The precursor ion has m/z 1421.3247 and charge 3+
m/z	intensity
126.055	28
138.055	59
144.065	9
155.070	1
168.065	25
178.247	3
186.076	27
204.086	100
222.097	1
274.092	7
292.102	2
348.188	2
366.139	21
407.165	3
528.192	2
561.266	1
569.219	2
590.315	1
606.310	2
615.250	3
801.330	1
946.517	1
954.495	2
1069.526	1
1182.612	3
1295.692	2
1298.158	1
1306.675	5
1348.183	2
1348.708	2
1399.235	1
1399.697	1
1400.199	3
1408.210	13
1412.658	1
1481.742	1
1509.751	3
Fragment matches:
ion	m/z
y3 +NSK	348.188
y5 +LE	590.315
y8 +HNL	954.495
y9 +D	1069.526
y10 +L	1182.612
y11 +I	1295.692
b5	561.266
oxonium HexNAc fragment	138.055
oxonium HexNAc fragment	144.065
oxonium HexNAc-2H2O	168.065
oxonium HexNAc-H2O	186.076
oxonium HexNAc	204.086
oxonium HexHexNAc	366.139
oxonium Hex2HexNAc	528.192
Y0++	1306.675
Y1++	1408.210
Y2++	1509.751
Candidate: AFENVTDLQWLILDHNLLENSK carrying about 1648 Da of N-glycan of unsettled composition, taking the precursor as the M+2 isotope peak
Confidence in the match: probable
Runners-up: nothing close
Precursor neutral mass: 4260.952 Da

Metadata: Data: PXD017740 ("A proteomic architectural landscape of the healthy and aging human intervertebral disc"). Species sampled: Homo sapiens. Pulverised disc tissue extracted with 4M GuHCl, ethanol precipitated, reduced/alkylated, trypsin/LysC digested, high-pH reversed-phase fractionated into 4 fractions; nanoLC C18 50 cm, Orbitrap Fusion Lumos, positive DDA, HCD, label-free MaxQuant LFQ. Sample conditions: material: intervertebral disc; extract: 4M guanidine hydrochloride extract, tryptic peptides; fraction: high pH reversed-phase fraction 2. Digestion was done with trypsin. Instrument = Orbitrap Fusion Lumos; fragmentation = HCD.